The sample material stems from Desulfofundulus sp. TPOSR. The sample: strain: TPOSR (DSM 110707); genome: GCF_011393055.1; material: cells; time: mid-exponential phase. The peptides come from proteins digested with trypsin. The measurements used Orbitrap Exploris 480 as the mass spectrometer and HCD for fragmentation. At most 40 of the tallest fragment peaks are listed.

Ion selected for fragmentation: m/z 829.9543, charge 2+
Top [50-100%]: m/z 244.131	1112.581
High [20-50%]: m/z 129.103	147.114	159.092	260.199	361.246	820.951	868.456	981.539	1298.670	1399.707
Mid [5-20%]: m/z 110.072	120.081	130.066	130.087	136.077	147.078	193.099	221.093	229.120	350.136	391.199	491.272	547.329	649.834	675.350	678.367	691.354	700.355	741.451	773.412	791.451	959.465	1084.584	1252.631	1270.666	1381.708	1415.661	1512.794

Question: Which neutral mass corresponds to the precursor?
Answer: Neutral mass: 1657.894 Da; formula: (m/z − 1.00728) × 2.

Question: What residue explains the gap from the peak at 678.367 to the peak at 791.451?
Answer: They sit 113.084 apart, and that matches leucine or isoleucine (L/I) (residue mass 113.084).

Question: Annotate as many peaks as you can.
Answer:
m/z 147.114: y1
m/z 260.199: y2
m/z 361.246: y3
m/z 547.329: y4
m/z 678.367: y5
m/z 791.451: y6
m/z 773.412: y13++
m/z 868.456: b8
m/z 981.539: b9
m/z 491.272: b9++
m/z 1112.581: b10
m/z 1298.670: b11
m/z 649.834: b11++
m/z 1399.707: b12
m/z 700.355: b12++
m/z 1512.794: b13
m/z 129.103: y1-H2O
m/z 130.087: y1-NH3
m/z 1381.708: b12-H2O
m/z 691.354: b12-H2O++
m/z 1084.584: a10
m/z 1270.666: a11
m/z 820.951: precursor-H2O++
m/z 229.120: int DI
m/z 159.092: immonium W

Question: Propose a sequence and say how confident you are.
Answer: IPLRGSEDIMWTIK [very strong, 99%]

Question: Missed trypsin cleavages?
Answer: Yes: after R4 (1 in all).

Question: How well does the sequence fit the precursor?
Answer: Calc. m/z 829.9504, error +4.7 ppm.